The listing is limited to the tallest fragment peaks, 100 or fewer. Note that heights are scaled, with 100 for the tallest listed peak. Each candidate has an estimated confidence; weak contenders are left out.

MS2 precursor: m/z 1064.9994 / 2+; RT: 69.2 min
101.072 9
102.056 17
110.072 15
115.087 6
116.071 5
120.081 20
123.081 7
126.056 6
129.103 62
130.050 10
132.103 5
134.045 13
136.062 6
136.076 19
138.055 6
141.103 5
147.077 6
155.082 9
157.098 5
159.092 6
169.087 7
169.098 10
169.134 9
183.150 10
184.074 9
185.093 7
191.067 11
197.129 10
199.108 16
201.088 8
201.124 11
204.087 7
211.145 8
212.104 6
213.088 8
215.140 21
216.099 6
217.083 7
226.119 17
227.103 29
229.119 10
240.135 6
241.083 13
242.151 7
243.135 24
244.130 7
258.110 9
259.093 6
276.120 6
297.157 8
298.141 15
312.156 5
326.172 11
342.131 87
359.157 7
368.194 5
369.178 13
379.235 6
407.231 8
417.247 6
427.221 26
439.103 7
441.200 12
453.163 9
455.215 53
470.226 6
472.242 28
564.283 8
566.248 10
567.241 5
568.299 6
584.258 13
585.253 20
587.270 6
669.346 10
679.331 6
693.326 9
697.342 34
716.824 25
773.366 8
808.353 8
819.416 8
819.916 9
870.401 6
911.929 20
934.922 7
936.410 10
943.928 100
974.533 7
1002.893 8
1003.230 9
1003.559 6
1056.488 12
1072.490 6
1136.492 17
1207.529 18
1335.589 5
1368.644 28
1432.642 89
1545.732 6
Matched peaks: 417.247 y3 | 564.283 y4 | 693.326 y5 | 808.353 y6 | 936.410 y7 | 1136.492 y9 | 1207.529 y10 | 1335.589 y11 | 1432.642 y12 | 716.824 y12^2 | 1545.732 y13 | 773.366 y13^2 | 943.928 y16^2 | 243.135 b2 | 584.258 b5 | 697.342 b6 | 934.922 b16^2 | 130.050 y1-H2O | 1072.490 y9-CH4SO | 1368.644 y12-CH4SO | 911.929 y16-CH4SO^2 | 566.248 b5-H2O | 679.331 b6-H2O | 215.140 a2 | 669.346 a6 | 1056.488 prec-NH3^2 | 297.157 PQA internal | 326.172 DLP internal | 342.131 PED internal | 368.194 PQAA internal | 455.215 PEDL internal | 101.072 immonium Q | 102.056 immonium E
Leading candidate: LEPEDLPQAAEQDEM[+15.9949]RLE
Certainty: near certain, 99%
PTMs: oxidation on M15; Chemical formula: C88H141N23O36S; Monoisotopic mass: 2127.9630 Da; Intensity explained: 50%; Taxon: Mus musculus

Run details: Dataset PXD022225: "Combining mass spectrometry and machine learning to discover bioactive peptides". The analysed material came from Mus musculus. Conditions of this sample: material: brain; strain: C57BL/KS; genotype: Lepr db/+; health: lean control; time: age 15 weeks. These are peptides measured without any protease digest. Ion dissociation was performed by HCD.